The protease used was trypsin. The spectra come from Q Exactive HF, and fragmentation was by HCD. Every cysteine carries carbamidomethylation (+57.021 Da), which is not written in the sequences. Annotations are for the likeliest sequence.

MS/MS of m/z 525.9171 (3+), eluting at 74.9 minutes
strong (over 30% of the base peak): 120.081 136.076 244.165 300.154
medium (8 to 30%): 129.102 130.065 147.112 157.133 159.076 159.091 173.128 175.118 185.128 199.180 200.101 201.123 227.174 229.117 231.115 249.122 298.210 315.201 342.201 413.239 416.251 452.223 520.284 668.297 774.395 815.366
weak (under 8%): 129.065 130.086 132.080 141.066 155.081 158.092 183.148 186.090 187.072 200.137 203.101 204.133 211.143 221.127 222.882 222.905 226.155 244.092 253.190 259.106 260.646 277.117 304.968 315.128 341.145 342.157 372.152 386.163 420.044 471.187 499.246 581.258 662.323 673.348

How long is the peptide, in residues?
The peptide is 14 residues long.

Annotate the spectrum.
175.118 y1+ +R, 452.223 y3+ +YN, 581.258 y4+ +E, 668.297 y5+ +S, 815.366 y6+ +F, 187.072 b2+ +DA, 244.092 b3+ +G, 315.128 b4+ +A, 386.163 b5+ +A, 499.246 b6+ +L, 158.092 y1-NH3+, 159.076 a2+, 200.101 int AGA, 120.081 Imm-F, 136.076 Imm-Y

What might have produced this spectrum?
1) DAGAALYVFSEYNR (confidence 99%)

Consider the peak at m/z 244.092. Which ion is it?
m/z 244.092 is b3+: the first 3 residues (DAG), charge 1+.